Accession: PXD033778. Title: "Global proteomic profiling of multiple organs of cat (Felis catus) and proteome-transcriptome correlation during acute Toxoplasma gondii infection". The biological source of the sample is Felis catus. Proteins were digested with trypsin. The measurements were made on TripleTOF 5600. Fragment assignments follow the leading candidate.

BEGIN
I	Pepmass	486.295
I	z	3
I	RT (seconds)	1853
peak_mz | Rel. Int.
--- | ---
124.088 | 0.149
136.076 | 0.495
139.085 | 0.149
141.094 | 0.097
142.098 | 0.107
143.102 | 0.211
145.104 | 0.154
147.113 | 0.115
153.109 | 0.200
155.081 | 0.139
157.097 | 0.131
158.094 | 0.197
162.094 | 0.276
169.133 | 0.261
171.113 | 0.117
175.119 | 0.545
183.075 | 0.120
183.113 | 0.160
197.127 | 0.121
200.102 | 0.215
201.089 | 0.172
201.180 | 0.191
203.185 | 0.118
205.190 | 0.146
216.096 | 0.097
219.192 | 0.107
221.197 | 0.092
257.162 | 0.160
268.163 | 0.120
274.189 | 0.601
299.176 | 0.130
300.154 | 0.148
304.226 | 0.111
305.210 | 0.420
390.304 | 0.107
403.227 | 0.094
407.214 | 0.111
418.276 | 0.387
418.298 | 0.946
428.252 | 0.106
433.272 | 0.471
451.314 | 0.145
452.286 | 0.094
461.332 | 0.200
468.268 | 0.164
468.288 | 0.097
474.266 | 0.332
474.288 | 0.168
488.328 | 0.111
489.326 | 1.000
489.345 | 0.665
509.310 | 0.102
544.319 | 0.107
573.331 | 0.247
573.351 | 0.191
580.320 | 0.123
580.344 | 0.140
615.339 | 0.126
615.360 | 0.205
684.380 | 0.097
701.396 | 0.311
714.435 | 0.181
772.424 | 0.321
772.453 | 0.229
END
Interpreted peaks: 175.119 (y1), 274.189 (y2), 403.227 (y3), 474.266 (y4), 573.331 (y5), 701.396 (y6), 772.424 (y7), 418.298 (b1), 489.326 (b2), 158.094 (y1-NH3), 257.162 (y2-NH3), 684.380 (y6-NH3), 390.304 (a1), 461.332 (a2), 268.163 (internal-APV), 300.154 (internal-VAE), 305.210 (intact tag)
Best candidate: [iTRAQ8plex]-LAPVAQVAEVR (0.99)
Modified residues: an iTRAQ 8-plex tag on the N-terminus; Matched intensity: 41%; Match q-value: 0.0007